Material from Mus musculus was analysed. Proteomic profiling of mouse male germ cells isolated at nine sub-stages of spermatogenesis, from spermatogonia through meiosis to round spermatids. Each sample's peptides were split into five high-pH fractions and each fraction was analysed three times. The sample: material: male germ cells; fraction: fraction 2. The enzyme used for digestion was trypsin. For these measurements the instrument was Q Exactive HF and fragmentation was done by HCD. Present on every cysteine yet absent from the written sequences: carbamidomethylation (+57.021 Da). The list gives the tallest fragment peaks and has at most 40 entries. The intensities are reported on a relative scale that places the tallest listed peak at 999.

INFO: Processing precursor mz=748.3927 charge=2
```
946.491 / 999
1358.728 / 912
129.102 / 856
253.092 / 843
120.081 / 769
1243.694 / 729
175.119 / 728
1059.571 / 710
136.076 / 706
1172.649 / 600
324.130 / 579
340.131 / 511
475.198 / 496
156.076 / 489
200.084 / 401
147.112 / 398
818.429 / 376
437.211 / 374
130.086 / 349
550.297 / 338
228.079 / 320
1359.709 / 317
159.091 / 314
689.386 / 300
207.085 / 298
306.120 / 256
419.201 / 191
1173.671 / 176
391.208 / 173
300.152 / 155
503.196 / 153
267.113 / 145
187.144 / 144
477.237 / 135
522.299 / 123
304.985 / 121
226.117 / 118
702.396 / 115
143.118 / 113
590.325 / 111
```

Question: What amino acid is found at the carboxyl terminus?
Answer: The residue is arginine (R).

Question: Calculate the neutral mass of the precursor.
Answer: M = (m/z − 1.00728) × 2 = 1494.771 Da.

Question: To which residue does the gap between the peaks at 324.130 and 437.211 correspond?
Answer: The gap is 113.081, which matches leucine or isoleucine (L/I), residue mass 113.084.

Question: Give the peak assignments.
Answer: 175.119 y1+ | 477.237 y4+ | 590.325 y5+ | 689.386 y6+ | 818.429 y7+ | 946.491 y8+ | 1059.571 y9+ | 1172.649 y10+ | 1243.694 y11+ | 1358.728 y12+ | 253.092 b2+ | 324.130 b3+ | 437.211 b4+ | 550.297 b5+ | 306.120 b3-H2O+ | 419.201 b4-H2O+ | 522.299 a5+ | 300.152 N[+0.9840]AL internal

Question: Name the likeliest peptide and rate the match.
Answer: HN[+0.9840]ALIQEVISQSR
Confidence: almost certain

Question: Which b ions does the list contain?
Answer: b2, b3, b4 and b5.